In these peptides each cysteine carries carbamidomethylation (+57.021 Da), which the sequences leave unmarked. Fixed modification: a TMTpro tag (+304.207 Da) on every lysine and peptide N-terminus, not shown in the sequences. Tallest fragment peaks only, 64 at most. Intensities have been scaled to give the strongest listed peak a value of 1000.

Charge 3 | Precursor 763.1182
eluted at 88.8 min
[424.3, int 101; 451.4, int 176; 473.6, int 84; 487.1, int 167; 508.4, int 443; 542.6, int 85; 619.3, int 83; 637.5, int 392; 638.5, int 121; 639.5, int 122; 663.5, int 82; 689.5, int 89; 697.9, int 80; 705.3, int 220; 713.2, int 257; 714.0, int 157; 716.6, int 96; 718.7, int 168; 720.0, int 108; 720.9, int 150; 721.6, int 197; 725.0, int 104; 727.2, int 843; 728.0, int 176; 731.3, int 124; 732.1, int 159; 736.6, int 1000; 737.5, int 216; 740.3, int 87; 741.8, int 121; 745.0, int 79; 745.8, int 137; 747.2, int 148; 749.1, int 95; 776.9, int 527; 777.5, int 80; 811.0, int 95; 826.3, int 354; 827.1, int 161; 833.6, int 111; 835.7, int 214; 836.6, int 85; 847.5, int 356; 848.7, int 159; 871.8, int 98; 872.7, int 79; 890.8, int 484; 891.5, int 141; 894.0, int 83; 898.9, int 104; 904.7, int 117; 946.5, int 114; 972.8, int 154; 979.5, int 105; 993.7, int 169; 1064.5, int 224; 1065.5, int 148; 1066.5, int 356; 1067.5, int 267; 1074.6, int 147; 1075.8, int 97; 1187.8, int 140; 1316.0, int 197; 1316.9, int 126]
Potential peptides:
* NVTLDVQIQHVVEGK	secure
Chemical formula: C89[13C]14H173N23[15N]4O30
Error: +5.9 ppm
Bonds covered: 10 of 14
From protein: Kinesin-like protein KIF20B (KIF20B, Q96Q89)
Residues: 1132-1146
Organism: Homo sapiens
Order not fixed by the main ion series: N1-D5
Annotation: 451.4: y1, 487.1: y6²⁺, 508.4: y2, 619.3: b3 or y3-H2O, 637.5: y3, 638.5: y3 iso1, 720.9: y10²⁺, 727.2: b10²⁺, 736.6: y4, 737.5: y4 iso1, 776.9: b11²⁺, 826.3: b12²⁺, 835.7: y5, 836.6: y5 iso1, 847.5: b5, 848.7: b5 iso1, 890.8: b13²⁺, 946.5: b6, 972.8: y6, 1074.6: b7, 1075.8: b7 iso1, 1187.8: b8

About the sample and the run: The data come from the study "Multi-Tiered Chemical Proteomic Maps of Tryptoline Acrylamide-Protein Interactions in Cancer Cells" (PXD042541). Derived from Homo sapiens. Protease used: trypsin. Note that fragmentation was by CID. Fragment masses are of low resolution, good to about 0.5 m/z.